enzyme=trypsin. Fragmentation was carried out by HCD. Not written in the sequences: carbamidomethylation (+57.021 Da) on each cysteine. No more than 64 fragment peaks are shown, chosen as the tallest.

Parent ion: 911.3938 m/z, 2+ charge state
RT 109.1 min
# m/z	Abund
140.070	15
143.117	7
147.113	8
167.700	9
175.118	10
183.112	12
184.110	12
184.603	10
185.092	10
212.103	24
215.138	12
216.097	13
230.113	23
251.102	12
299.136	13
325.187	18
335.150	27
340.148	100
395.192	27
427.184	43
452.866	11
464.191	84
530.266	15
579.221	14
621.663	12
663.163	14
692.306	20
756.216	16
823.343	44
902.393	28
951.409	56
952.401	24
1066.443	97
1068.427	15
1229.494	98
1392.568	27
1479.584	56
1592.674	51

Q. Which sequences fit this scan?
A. QTLSYYDQMLN(+0.98)ECR - high

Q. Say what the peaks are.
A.
- 175.118: y(1)
- 212.103: b(2)-H2O
- 215.138: TL internal
- 230.113: b(2)
- 251.102: SY internal
- 325.187: b(3)-H2O
- 335.150: y(2)
- 464.191: y(3)
- 579.221: y(4)
- 692.306: y(5)
- 823.343: y(6)
- 902.393: p-H2O++
- 951.409: y(7)
- 1066.443: y(8)
- 1229.494: y(9)
- 1392.568: y(10)
- 1479.584: y(11)
- 1592.674: y(12)

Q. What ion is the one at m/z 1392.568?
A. m/z 1392.568: y(10), the last 10 residues (YYDQMLNECR), charge 1+.

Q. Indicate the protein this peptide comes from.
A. Iron-containing redox enzyme family protein (Bd2464, Q6MKD5, Bdellovibrio bacteriovorus), residues 191 to 204.